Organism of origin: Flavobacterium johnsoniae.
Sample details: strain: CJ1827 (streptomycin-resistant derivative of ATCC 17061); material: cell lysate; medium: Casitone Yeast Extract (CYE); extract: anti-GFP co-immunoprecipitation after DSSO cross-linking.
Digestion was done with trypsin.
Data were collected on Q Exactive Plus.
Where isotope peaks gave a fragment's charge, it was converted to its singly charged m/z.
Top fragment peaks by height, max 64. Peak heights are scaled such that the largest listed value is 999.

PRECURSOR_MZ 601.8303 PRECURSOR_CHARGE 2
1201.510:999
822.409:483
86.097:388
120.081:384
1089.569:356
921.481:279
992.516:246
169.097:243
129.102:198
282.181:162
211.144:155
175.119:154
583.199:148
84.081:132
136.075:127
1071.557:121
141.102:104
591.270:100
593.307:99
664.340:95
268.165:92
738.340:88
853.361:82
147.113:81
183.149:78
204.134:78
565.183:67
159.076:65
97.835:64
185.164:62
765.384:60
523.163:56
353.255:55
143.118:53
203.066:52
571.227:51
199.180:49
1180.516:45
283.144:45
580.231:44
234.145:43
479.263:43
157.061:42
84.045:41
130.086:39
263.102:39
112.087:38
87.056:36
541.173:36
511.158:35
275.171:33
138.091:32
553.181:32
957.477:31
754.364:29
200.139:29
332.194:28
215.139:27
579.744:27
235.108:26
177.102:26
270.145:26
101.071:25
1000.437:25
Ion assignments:
* 84.081 = imm(K-NH3)
* 86.097 = imm(L/I)
* 87.056 = imm(N)
* 120.081 = imm(F)
* 129.102 = y1-H2O
* 130.086 = y1-NH3
* 141.102 = int(PA-CO)
* 147.113 = y1
* 159.076 = int(GT)
* 169.097 = int(PA)
* 183.149 = a2
* 200.139 = y2-H2O
* 211.144 = b2
* 268.165 = int(PAV)
* 275.171 = y3
* 282.181 = b3
* 479.263 = y5
* 593.307 = y6
* 664.340 = y7
* 765.384 = y8
* 822.409 = y9
* 921.481 = y10
* 992.516 = y11
* 1071.557 = y12-H2O
* 1089.569 = y12
Sequence: LPAVGTANGFGAK, probability 99%
Mods: none
Precursor error: +0.4 ppm
Share of listed intensity explained: 57%
Bonds covered: 10 of 12
Species: Flavobacterium johnsoniae
Observed mass: 1201.646 Da
Residues the ladder does not order: G9-F10, G11-A12